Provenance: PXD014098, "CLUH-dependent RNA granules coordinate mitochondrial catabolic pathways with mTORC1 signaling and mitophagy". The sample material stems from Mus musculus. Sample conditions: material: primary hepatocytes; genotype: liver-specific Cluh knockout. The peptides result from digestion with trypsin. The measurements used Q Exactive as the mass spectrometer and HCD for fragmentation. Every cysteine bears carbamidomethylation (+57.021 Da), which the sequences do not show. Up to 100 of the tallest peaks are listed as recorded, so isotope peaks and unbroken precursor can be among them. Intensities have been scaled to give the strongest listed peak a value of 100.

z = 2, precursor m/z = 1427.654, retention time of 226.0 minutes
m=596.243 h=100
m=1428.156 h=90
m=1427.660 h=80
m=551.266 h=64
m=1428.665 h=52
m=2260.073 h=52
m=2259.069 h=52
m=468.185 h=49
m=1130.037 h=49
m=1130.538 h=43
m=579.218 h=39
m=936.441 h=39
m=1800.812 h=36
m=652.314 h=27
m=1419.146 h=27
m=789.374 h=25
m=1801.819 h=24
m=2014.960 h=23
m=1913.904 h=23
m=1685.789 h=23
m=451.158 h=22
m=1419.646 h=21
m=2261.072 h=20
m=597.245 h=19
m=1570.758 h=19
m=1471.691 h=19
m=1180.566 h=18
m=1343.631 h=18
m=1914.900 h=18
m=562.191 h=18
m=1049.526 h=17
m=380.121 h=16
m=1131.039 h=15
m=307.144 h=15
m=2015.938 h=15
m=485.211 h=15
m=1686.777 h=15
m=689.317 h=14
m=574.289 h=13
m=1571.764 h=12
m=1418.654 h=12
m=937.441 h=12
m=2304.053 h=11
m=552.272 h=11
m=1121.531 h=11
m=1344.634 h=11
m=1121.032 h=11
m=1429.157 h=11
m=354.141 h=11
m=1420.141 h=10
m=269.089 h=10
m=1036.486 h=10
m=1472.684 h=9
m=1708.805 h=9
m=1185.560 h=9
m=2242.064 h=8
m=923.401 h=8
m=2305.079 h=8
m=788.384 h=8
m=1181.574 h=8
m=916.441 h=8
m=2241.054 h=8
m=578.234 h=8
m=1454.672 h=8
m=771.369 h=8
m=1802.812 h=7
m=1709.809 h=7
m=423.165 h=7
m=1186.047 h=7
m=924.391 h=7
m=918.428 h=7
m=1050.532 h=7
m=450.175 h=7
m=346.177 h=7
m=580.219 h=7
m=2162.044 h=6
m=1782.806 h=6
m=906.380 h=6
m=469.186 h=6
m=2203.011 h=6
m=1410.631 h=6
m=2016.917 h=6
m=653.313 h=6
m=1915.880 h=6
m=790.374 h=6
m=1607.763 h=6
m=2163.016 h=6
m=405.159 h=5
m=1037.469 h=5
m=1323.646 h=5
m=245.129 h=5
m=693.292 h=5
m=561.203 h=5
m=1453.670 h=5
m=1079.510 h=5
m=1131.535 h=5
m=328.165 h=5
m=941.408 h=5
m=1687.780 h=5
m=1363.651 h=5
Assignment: [-17.0265]-QAGNNQPFTLDDVQYMIFHTPFCK - firm
PTMs: cyclisation to pyroglutamate on the N-terminus
Matched intensity: 88%
Cleavages seen: 18 of 23
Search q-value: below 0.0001
Precursor neutral mass: 2853.293 Da
Fragment matches: 245.129: internal PF; 307.144: y2; 328.165: internal PFT-H2O; 346.177: internal PFT; 354.141: b4; 405.159: internal PFC; 450.175: b5-H2O; 451.158: b5-NH3; 468.185: b5; 469.186: b5 isotope; 551.266: y4; 552.272: y4 isotope; 574.289: internal PFTLD; 578.234: b6-H2O; 579.218: b6-NH3; 580.219: b6-NH3 isotope; 596.243: b6; 597.245: b6 isotope; 652.314: y5; 653.313: y5 isotope; 689.317: internal PFTLDD; 693.292: b7; 771.369: y6-H2O; 789.374: y6; 790.374: y6 isotope; 918.428: y7-H2O; 923.401: b9-H2O; 924.391: b9-NH3; 936.441: y7; 937.441: y7 isotope; 941.408: b9; 1036.486: b10-H2O; 1037.469: b10-NH3; 1049.526: y8; 1050.532: y8 isotope; 1121.032: y18-H2O++; 1121.531: y18-H2O++ isotope; 1130.037: y18++; 1130.538: y18++ isotope; 1131.039: y18++ 2nd isotope; 1131.535: y18++ 3rd isotope; 1180.566: y9; 1181.574: y9 isotope; 1185.560: y19-NH3++; 1343.631: y10; 1344.634: y10 isotope; 1418.654: prec-H2O++; 1419.146: prec-NH3++; 1419.646: prec-NH3++ isotope; 1420.141: prec-NH3++ 2nd isotope; 1427.660: prec++; 1428.156: prec++ isotope; 1428.665: prec++ 2nd isotope; 1429.157: prec++ 3rd isotope; 1453.670: y11-H2O; 1454.672: y11-NH3; 1471.691: y11; 1472.684: y11 isotope; 1570.758: y12; 1571.764: y12 isotope; 1685.789: y13; 1782.806: y14-H2O; 1800.812: y14; 1801.819: y14 isotope; 1802.812: y14 2nd isotope; 1913.904: y15; 1914.900: y15 isotope; 2014.960: y16; 2203.011: b19; 2241.054: y18-H2O; 2242.064: y18-H2O isotope; 2259.069: y18; 2260.073: y18 isotope; 2261.072: y18 2nd isotope; 2304.053: b20